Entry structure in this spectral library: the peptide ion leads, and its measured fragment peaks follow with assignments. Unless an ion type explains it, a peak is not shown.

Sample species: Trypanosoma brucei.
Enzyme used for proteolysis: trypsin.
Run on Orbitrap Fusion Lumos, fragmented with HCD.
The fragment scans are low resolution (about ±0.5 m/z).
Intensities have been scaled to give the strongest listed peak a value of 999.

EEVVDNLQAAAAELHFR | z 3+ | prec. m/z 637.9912
175.2	341	y1
230.2	449	y3(2+)
241.1	317	b2-H2O
259.1	699	b2
340.2	417	b3-H2O
459.2	313	y3
572.4	279	y4
701.4	276	y5
772.5	556	y6
843.5	770	y7
844.5	324	y7+i
914.6	830	y8
915.5	420	y8+i
985.6	999	y9
986.6	557	y9+i
1113.6	510	y10
1114.6	326	y10+i
Probability: 99%

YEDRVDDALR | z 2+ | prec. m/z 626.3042
158.1	137	y1-NH3
175.1	596	y1
265.2	175	a2
271.2	85	y2-NH3
293.2	85	b2
359.3	814	y3
360.3	117	y3+i
422.9	647	y7(2+)
447.4	83	b7(2+)
474.4	368	y4
475.3	84	y4+i
480.5	999	y8(2+)
564.3	98	b4
589.3	148	y5
617.7	309	parent-H2O(2+)
688.4	166	y6
778.4	276	b6
779.4	113	b6+i
893.5	695	b7
894.4	292	b7+i
942.5	192	y8-NH3
943.5	85	y8-NH3+i
964.5	282	b8
965.5	146	b8+i
1049.6	149	a9
1077.6	187	b9
1078.5	98	b9+i
Probability: 99%